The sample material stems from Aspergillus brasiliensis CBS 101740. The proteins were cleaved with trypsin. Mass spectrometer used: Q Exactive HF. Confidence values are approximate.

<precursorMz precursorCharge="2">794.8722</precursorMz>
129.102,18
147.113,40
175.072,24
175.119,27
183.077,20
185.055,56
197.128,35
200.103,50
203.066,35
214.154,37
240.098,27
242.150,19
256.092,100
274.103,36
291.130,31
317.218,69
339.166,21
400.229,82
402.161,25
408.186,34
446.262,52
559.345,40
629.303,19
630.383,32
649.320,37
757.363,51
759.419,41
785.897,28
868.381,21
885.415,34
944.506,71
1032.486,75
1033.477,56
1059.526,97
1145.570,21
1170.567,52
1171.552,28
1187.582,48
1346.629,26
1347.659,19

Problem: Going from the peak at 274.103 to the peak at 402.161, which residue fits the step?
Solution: With a residue mass of 128.059, glutamine (Q) matches the gap of 128.058.

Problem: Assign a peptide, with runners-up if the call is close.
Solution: DSAQQDGQEALEGLK 0.90

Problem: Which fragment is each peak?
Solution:
129.102,y1-H2O
147.113,y1
175.072,a2
185.055,b2-H2O
200.103,internal AQ
203.066,b2
256.092,b3-H2O
274.103,b3
317.218,y3
402.161,b4
446.262,y4
559.345,y5
630.383,y6
649.320,y12-H2O++
759.419,y7
944.506,y9
1059.526,y10
1170.567,y11-NH3
1187.582,y11
Probably mixed in: QLNSLFQGANDGPAR/2 at m/z 794.40, with y1 175.119, b2 242.150, y4 400.229, y6 629.303, y8 757.363, y9 885.415, y10 1032.486, y11 1145.570